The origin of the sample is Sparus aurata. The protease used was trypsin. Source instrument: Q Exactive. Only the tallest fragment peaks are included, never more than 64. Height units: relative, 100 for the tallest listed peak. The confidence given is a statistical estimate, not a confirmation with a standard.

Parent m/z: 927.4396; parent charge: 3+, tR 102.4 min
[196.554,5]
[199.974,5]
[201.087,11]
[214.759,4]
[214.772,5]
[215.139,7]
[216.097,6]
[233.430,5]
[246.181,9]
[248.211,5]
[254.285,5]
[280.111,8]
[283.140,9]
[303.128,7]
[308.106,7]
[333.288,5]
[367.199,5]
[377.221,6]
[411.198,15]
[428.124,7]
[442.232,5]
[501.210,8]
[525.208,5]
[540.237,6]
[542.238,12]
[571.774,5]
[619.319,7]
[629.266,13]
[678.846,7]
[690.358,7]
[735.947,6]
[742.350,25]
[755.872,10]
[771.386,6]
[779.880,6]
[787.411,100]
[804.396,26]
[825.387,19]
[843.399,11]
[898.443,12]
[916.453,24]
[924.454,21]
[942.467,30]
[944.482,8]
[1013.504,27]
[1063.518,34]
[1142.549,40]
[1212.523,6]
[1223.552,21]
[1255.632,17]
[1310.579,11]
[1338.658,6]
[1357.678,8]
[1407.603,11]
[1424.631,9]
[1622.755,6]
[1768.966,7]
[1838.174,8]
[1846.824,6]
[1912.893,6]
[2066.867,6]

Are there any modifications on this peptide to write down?
Yes: carbamidomethylation on C15.

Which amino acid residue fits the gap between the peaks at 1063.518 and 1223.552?
Delta = 160.034; match: cysteine (C) with carbamidomethylation (residue mass 160.031).

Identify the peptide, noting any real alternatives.
* AYHEQLTVAEITNSC(cam)FEPANQMVK, 0.99

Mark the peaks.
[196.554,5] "?"
[199.974,5] "?"
[201.087,11] "internal AE"
[214.759,4] "?"
[214.772,5] "?"
[215.139,7] "internal LT"
[216.097,6] "internal TN"
[233.430,5] "?"
[246.181,9] "y2"
[248.211,5] "?"
[254.285,5] "?"
[280.111,8] "internal C(cam)F-CO"
[283.140,9] "internal PAN"
[303.128,7] "internal TNS"
[308.106,7] "internal C(cam)F"
[333.288,5] "?"
[367.199,5] "?"
[377.221,6] "y3"
[411.198,15] "internal PANQ"
[428.124,7] "?"
[442.232,5] "?"
[501.210,8] "b4"
[525.208,5] "?"
[540.237,6] "?"
[542.238,12] "internal PANQM"
[571.774,5] "b10^2"
[619.319,7] "y5"
[629.266,13] "b5"
[678.846,7] "b12^2"
[690.358,7] "y6"
[735.947,6] "?"
[742.350,25] "b6"
[755.872,10] "?"
[771.386,6] "?"
[779.880,6] "?"
[787.411,100] "y7"
[804.396,26] "?"
[825.387,19] "b7-H2O"
[843.399,11] "b7"
[898.443,12] "y8-H2O"
[916.453,24] "y8"
[924.454,21] "b8-H2O"
[942.467,30] "b8"
[944.482,8] "?"
[1013.504,27] "b9"
[1063.518,34] "y9"
[1142.549,40] "b10"
[1212.523,6] "?"
[1223.552,21] "y10"
[1255.632,17] "b11"
[1310.579,11] "y11"
[1338.658,6] "b12-H2O"
[1357.678,8] "?"
[1407.603,11] "y12-NH3"
[1424.631,9] "y12"
[1622.755,6] "?"
[1768.966,7] "?"
[1838.174,8] "?"
[1846.824,6] "b16-H2O"
[1912.893,6] "?"
[2066.867,6] "?"